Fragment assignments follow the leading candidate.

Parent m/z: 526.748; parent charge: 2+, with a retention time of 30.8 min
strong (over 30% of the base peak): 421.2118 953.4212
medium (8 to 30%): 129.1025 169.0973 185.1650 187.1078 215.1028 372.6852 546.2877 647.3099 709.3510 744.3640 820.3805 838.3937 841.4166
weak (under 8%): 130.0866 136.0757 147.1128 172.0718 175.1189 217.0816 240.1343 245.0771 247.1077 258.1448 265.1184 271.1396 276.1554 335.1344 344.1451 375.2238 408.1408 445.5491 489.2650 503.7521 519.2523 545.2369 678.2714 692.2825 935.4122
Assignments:
129.1025  y1-H2O
130.0866  y1-NH3
136.0757  Y immonium
147.1128  y1
172.0718  internal GN
187.1078  a2
215.1028  b2
217.0816  internal DE-CO
245.0771  internal DE
258.1448  y2-H2O
271.1396  internal GNV
276.1554  y2
335.1344  internal YGN
344.1451  b3
375.2238  y3
408.1408  internal DEY
489.2650  y4
546.2877  y5
678.2714  b6
709.3510  y6
820.3805  y7-H2O
838.3937  y7
935.4122  y8-H2O
953.4212  y8
Top hit: VDEYGNVEK
Confidence: 99%
PTMs: none
Matched intensity: 54%
Observed mass: 1051.481 Da

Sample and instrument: Proteolysis: trypsin. MS instrument: Q Exactive HF.